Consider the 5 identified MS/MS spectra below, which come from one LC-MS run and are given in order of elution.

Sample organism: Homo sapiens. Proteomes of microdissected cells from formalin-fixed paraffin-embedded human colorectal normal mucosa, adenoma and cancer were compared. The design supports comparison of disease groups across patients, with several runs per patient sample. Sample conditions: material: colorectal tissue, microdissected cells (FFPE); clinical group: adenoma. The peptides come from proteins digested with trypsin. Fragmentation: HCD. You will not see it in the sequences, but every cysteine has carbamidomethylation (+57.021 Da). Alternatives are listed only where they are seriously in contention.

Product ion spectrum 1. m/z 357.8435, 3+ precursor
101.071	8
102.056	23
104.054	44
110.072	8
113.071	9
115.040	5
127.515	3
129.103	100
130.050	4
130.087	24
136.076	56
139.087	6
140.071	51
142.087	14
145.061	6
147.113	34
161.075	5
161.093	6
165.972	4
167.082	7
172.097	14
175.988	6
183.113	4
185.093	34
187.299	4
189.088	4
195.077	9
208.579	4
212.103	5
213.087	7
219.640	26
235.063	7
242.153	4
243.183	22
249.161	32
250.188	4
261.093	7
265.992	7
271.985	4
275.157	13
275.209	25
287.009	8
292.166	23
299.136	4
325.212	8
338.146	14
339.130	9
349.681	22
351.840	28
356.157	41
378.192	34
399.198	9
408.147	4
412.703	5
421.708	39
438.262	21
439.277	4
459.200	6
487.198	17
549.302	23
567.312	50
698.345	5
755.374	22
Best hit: QTSGMEYKK
Confidence: very high, 99%
Matched intensity: 67%
Neutral mass: 1070.509 Da
Annotation:
101.071	8	a1
102.056	23	immonium E
104.054	44	immonium M
110.072	8	n/a
113.071	9	n/a
115.040	5	n/a
127.515	3	n/a
129.103	100	y1-H2O
130.050	4	n/a
130.087	24	y1-NH3
136.076	56	immonium Y
139.087	6	n/a
140.071	51	n/a
142.087	14	n/a
145.061	6	internal SG
147.113	34	y1
161.075	5	n/a
161.093	6	internal TS-CO
165.972	4	n/a
167.082	7	n/a
172.097	14	n/a
175.988	6	n/a
183.113	4	n/a
185.093	34	n/a
187.299	4	n/a
189.088	4	internal TS
195.077	9	n/a
208.579	4	n/a
212.103	5	b2-H2O
213.087	7	b2-NH3
219.640	26	y3 2+
235.063	7	n/a
242.153	4	n/a
243.183	22	n/a
249.161	32	n/a
250.188	4	n/a
261.093	7	internal ME
265.992	7	n/a
271.985	4	n/a
275.157	13	y4-H2O 2+
275.209	25	y2
287.009	8	n/a
292.166	23	internal YK
299.136	4	b3-H2O
325.212	8	n/a
338.146	14	n/a
339.130	9	n/a
349.681	22	y5 2+
351.840	28	prec-H2O 3+
356.157	41	b4-H2O
378.192	34	y6 2+
399.198	9	n/a
408.147	4	n/a
412.703	5	y7-H2O 2+
421.708	39	y7 2+
438.262	21	n/a
439.277	4	n/a
459.200	6	n/a
487.198	17	b5-H2O
549.302	23	y4-H2O
567.312	50	y4
698.345	5	y5
755.374	22	y6

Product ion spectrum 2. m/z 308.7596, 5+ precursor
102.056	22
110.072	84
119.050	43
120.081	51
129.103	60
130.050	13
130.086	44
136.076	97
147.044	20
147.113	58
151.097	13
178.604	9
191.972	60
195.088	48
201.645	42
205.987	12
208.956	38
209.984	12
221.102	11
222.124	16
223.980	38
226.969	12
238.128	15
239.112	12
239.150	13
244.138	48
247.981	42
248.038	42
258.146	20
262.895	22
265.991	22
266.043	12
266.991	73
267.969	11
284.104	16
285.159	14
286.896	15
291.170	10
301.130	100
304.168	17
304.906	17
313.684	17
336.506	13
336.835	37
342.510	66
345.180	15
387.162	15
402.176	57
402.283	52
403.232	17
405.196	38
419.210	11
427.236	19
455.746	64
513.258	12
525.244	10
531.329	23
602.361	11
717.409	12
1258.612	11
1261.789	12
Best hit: YHTIN[Deamidated]GHNAEVRK
Confidence: very high, 99%
Matched intensity: 50%
Neutral mass: 1538.762 Da
Annotation:
102.056	22	immonium E
110.072	84	immonium H
119.050	43	n/a
120.081	51	n/a
129.103	60	y1-H2O
130.050	13	n/a
130.086	44	y1-NH3
136.076	97	immonium Y
147.044	20	n/a
147.113	58	y1
151.097	13	n/a
178.604	9	n/a
191.972	60	n/a
195.088	48	internal GH
201.645	42	y3 2+
205.987	12	n/a
208.956	38	n/a
209.984	12	n/a
221.102	11	internal HT-H2O
222.124	16	n/a
223.980	38	n/a
226.969	12	n/a
238.128	15	n/a
239.112	12	internal HT
239.150	13	n/a
244.138	48	n/a
247.981	42	n/a
248.038	42	n/a
258.146	20	n/a
262.895	22	n/a
265.991	22	n/a
266.043	12	n/a
266.991	73	n/a
267.969	11	n/a
284.104	16	n/a
285.159	14	y7 3+
286.896	15	n/a
291.170	10	n/a
301.130	100	b2
304.168	17	y8 3+
304.906	17	n/a
313.684	17	n/a
336.506	13	n/a
336.835	37	n/a
342.510	66	y9 3+
345.180	15	n/a
387.162	15	n/a
402.176	57	b3
402.283	52	y3
403.232	17	n/a
405.196	38	n/a
419.210	11	n/a
427.236	19	y7 2+
455.746	64	y8 2+
513.258	12	y9 2+
525.244	10	n/a
531.329	23	y4
602.361	11	y5
717.409	12	n/a
1258.612	11	n/a
1261.789	12	n/a

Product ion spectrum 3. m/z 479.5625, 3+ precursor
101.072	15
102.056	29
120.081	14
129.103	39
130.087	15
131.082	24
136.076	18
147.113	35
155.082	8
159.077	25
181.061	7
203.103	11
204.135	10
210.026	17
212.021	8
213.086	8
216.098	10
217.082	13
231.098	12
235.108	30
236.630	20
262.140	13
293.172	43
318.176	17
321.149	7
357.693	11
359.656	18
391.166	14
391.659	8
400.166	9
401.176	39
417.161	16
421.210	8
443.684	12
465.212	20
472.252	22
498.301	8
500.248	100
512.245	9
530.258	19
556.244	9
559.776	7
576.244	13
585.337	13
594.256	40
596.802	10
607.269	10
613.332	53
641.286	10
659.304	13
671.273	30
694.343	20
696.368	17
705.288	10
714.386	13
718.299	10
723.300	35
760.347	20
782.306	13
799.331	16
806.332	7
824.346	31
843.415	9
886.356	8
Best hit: DERVITEEM[Oxidation]NGK
Confidence: very high, 99%
Matched intensity: 59%
Neutral mass: 1435.666 Da
Annotation:
101.072	15	n/a
102.056	29	immonium E
120.081	14	n/a
129.103	39	y1-H2O
130.087	15	y1-NH3
131.082	24	n/a
136.076	18	n/a
147.113	35	y1
155.082	8	n/a
159.077	25	n/a
181.061	7	n/a
203.103	11	internal TE-CO
204.135	10	y2
210.026	17	n/a
212.021	8	n/a
213.086	8	internal TE-H2O
216.098	10	n/a
217.082	13	a2
231.098	12	internal TE
235.108	30	n/a
236.630	20	n/a
262.140	13	n/a
293.172	43	n/a
318.176	17	y3
321.149	7	n/a
357.693	11	b6 2+
359.656	18	n/a
391.166	14	n/a
391.659	8	n/a
400.166	9	n/a
401.176	39	b3
417.161	16	n/a
421.210	8	n/a
443.684	12	n/a
465.212	20	y4
472.252	22	a4
498.301	8	internal ERVI
500.248	100	b4
512.245	9	n/a
530.258	19	y5-CH4SO
556.244	9	n/a
559.776	7	n/a
576.244	13	y5-H2O
585.337	13	a5
594.256	40	y5
596.802	10	y10 2+
607.269	10	n/a
613.332	53	b5
641.286	10	n/a
659.304	13	y6-CH4SO
671.273	30	n/a
694.343	20	n/a
696.368	17	b6-H2O
705.288	10	y6-H2O
714.386	13	b6
718.299	10	n/a
723.300	35	y6
760.347	20	y7-CH4SO
782.306	13	n/a
799.331	16	n/a
806.332	7	y7-H2O
824.346	31	y7
843.415	9	b7
886.356	8	n/a

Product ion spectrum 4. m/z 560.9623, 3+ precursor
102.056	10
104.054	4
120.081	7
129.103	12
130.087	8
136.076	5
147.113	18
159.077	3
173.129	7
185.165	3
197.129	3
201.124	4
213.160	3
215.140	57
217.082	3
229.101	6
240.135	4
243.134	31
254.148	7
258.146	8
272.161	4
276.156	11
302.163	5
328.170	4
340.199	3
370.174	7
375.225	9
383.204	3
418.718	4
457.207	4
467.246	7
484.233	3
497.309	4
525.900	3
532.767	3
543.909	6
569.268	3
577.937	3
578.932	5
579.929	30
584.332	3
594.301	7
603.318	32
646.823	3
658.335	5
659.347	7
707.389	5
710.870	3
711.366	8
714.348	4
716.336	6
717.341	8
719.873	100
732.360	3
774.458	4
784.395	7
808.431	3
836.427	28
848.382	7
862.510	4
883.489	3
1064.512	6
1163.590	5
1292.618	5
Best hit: IEPREPNLEPMVEK
Confidence: very high, 99%
Matched intensity: 67%
Neutral mass: 1679.865 Da
Annotation:
102.056	10	immonium E
104.054	4	immonium M
120.081	7	n/a
129.103	12	y1-H2O
130.087	8	y1-NH3
136.076	5	n/a
147.113	18	y1
159.077	3	n/a
173.129	7	n/a
185.165	3	n/a
197.129	3	n/a
201.124	4	n/a
213.160	3	n/a
215.140	57	a2
217.082	3	n/a
229.101	6	internal PM
240.135	4	b4-NH3 2+
243.134	31	b2
254.148	7	n/a
258.146	8	y2-H2O
272.161	4	n/a
276.156	11	y2
302.163	5	y5 2+
328.170	4	internal PMV
340.199	3	n/a
370.174	7	n/a
375.225	9	y3
383.204	3	internal EPR
418.718	4	b7 2+
457.207	4	n/a
467.246	7	n/a
484.233	3	n/a
497.309	4	n/a
525.900	3	n/a
532.767	3	n/a
543.909	6	n/a
569.268	3	n/a
577.937	3	n/a
578.932	5	n/a
579.929	30	n/a
584.332	3	n/a
594.301	7	internal PREPN
603.318	32	y5
646.823	3	n/a
658.335	5	n/a
659.347	7	n/a
707.389	5	internal PREPNL
710.870	3	y12-H2O 2+
711.366	8	y12-NH3 2+
714.348	4	y6-H2O
716.336	6	n/a
717.341	8	n/a
719.873	100	y12 2+
732.360	3	y6
774.458	4	n/a
784.395	7	y13 2+
808.431	3	a7
836.427	28	b7
848.382	7	n/a
862.510	4	n/a
883.489	3	n/a
1064.512	6	n/a
1163.590	5	n/a
1292.618	5	n/a

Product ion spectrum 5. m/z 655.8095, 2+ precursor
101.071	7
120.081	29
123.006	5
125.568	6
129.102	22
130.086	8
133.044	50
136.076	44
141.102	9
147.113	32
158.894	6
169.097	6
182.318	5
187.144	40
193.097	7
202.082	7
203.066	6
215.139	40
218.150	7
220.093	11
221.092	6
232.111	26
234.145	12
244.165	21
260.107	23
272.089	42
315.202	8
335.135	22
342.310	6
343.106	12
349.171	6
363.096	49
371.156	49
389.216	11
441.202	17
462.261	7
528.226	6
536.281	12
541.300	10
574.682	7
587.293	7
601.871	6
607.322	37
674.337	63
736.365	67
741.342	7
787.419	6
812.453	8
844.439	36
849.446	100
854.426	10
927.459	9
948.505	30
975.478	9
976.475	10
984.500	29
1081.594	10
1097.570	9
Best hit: SN[Deamidated]CVLEAFGNAK
Confidence: very high, 99%
Matched intensity: 40%
Neutral mass: 1309.604 Da
Annotation:
101.071	7	n/a
120.081	29	immonium F
123.006	5	n/a
125.568	6	n/a
129.102	22	y1-H2O
130.086	8	y1-NH3
133.044	50	immonium C(cam)
136.076	44	n/a
141.102	9	n/a
147.113	32	y1
158.894	6	n/a
169.097	6	n/a
182.318	5	n/a
187.144	40	n/a
193.097	7	n/a
202.082	7	n/a
203.066	6	b2
215.139	40	n/a
218.150	7	y2
220.093	11	n/a
221.092	6	n/a
232.111	26	n/a
234.145	12	n/a
244.165	21	n/a
260.107	23	n/a
272.089	42	n/a
315.202	8	n/a
335.135	22	n/a
342.310	6	n/a
343.106	12	n/a
349.171	6	n/a
363.096	49	b3
371.156	49	n/a
389.216	11	y4
441.202	17	n/a
462.261	7	n/a
528.226	6	n/a
536.281	12	y5
541.300	10	n/a
574.682	7	n/a
587.293	7	n/a
601.871	6	n/a
607.322	37	y6
674.337	63	n/a
736.365	67	y7
741.342	7	n/a
787.419	6	n/a
812.453	8	n/a
844.439	36	n/a
849.446	100	y8
854.426	10	n/a
927.459	9	n/a
948.505	30	y9
975.478	9	n/a
976.475	10	n/a
984.500	29	n/a
1081.594	10	n/a
1097.570	9	n/a
Probable second peptide in the scan: YGNMGLPDIDSK/2 at m/z 655.31, with b2 221.092 | y2 234.145 | b3 335.135 | y3 349.171 | y6 674.337 | y7 787.419 | y8 844.439 | y9 975.478